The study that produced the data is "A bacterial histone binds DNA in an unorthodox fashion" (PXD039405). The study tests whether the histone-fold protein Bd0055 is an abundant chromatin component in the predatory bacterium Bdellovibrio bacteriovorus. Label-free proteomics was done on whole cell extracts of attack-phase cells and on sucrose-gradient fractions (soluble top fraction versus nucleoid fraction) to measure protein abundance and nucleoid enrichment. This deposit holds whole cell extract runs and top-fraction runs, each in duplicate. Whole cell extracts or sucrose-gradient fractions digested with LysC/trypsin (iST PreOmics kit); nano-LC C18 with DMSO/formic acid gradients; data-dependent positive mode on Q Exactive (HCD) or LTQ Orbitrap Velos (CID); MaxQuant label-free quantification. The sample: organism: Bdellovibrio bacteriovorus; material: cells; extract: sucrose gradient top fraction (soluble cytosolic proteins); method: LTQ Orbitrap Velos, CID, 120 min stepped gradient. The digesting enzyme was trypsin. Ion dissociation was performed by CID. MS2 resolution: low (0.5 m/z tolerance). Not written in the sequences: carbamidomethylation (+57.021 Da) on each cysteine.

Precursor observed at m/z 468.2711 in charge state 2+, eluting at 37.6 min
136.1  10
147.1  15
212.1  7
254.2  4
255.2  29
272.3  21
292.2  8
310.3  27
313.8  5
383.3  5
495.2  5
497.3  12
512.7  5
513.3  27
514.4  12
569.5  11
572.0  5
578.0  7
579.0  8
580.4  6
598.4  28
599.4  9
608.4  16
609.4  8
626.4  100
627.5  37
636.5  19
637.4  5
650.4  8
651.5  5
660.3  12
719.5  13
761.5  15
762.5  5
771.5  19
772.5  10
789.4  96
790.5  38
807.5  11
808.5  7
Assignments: 147.1 y1 +K; 310.3 y2 +Y; 650.4 y5 +VQL; 513.3 b4; 626.4 b5 +L; 313.8 b5^2; 789.4 b6 +Y; 292.2 y2-H2O; 495.2 b4-H2O; 608.4 b5-H2O; 771.5 b6-H2O; 598.4 a5; 761.5 a6; 136.1 imm Y; 514.4 b4 M+1; 627.5 b5 M+1; 790.5 b6 M+1
Candidates:
  ERVQLYK: high
Mods: none
Share of listed intensity explained: 67%
Protein match: Large ribosomal subunit protein bL19 (rplS, Q6ML99)
Organism: Bdellovibrio bacteriovorus